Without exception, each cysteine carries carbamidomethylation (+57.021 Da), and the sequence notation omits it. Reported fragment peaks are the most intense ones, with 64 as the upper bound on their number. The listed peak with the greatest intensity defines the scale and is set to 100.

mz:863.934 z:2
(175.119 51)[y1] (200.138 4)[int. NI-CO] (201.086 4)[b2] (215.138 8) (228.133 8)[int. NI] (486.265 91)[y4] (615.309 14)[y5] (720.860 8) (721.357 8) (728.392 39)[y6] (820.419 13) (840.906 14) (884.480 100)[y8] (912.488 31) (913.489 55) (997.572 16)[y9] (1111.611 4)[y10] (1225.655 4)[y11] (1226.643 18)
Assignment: EAATENNIGVLEPVDR, probability 99%
PTMs: none; Elemental formula: C72H119N21O28; Calculated mass: 1725.8533 Da; Matched intensity: 68%; Cleavages seen: 9 of 15; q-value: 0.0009; Neutral mass: 1725.853 Da

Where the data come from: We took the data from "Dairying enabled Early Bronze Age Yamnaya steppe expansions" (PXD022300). Recorded for this sample: organism: Homo sapiens; material: dental calculus (ancient). Proteolytic enzyme: trypsin. Measurements were performed with Q Exactive HF as the instrument.